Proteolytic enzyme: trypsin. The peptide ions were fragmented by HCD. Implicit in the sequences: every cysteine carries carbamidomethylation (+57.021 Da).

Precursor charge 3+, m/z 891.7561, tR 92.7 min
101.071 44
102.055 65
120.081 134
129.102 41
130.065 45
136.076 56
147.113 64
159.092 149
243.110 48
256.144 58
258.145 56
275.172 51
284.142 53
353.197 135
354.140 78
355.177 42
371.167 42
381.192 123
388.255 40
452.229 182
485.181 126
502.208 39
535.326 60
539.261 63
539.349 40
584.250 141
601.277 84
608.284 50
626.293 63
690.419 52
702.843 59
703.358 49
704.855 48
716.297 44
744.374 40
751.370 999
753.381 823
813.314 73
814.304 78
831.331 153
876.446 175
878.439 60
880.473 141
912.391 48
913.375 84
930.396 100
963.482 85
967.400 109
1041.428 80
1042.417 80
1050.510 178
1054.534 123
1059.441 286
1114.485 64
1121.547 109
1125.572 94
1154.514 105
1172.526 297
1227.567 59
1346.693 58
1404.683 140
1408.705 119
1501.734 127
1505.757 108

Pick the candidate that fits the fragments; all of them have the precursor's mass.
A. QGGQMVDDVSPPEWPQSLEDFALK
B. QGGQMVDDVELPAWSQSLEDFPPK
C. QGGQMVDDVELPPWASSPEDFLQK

Choose C, QGGQMVDDVELPPWASSPEDFLQK. Counting the matched b and y ions gives 9 for A, 14 for B and 21 for C.

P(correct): 0.99
Peak assignments: a1 at 101.071 | E immonium at 102.055 | F immonium at 120.081 | y1-H2O at 129.102 | y1 at 147.113 | W immonium at 159.092 | b3 at 243.110 | internal-PW-CO at 256.144 | y2-NH3 at 258.145 | y2 at 275.172 | internal-PW at 284.142 | b4-NH3 at 354.140 | internal-PWA at 355.177 | b4 at 371.167 | y6-H2O 2+ at 381.192 | y3 at 388.255 | internal-PPWA at 452.229 | b5-NH3 at 485.181 | b5 at 502.208 | y4 at 535.326 | internal-PPWAS at 539.261 | b6-NH3 at 584.250 | b6 at 601.277 | internal-PPWASS at 626.293 | y12 2+ at 702.843 | b7 at 716.297 | y13 2+ at 751.370 | b8-H2O at 813.314 | b8-NH3 at 814.304 | b8 at 831.331 | y7 at 876.446 | b9-H2O at 912.391 | b9-NH3 at 913.375 | b9 at 930.396 | y8 at 963.482 | b10-H2O at 1041.428 | b10-NH3 at 1042.417 | y9 at 1050.510 | b10 at 1059.441 | y10 at 1121.547 | b11-H2O at 1154.514 | b11 at 1172.526 | y12 at 1404.683 | y13 at 1501.734